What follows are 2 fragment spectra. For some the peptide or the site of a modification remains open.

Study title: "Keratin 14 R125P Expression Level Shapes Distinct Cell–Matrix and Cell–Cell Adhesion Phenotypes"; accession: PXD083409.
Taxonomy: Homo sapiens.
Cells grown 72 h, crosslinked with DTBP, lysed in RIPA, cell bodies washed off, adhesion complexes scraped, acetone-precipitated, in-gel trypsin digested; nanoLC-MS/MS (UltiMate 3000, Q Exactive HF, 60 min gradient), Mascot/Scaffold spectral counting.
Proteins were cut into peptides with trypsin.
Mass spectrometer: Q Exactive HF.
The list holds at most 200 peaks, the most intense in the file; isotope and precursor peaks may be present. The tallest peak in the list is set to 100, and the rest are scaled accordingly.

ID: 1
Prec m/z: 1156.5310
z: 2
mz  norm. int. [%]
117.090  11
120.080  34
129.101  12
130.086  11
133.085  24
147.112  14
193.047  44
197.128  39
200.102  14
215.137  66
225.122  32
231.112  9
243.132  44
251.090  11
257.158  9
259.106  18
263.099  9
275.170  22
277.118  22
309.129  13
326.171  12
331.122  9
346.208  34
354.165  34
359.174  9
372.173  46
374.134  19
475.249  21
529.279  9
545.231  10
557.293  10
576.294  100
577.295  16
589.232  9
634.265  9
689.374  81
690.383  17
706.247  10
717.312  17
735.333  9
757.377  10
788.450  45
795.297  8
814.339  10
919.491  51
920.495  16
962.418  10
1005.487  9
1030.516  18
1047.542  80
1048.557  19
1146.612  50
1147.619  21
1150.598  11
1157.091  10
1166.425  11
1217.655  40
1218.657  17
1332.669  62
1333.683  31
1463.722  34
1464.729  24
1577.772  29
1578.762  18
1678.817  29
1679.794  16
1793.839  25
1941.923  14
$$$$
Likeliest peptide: none found

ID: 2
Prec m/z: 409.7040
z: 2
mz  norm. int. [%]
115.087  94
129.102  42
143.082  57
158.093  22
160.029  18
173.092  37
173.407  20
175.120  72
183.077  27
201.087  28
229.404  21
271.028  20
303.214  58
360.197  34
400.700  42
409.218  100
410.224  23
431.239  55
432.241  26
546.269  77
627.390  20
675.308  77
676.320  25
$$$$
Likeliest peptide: no peptide assigned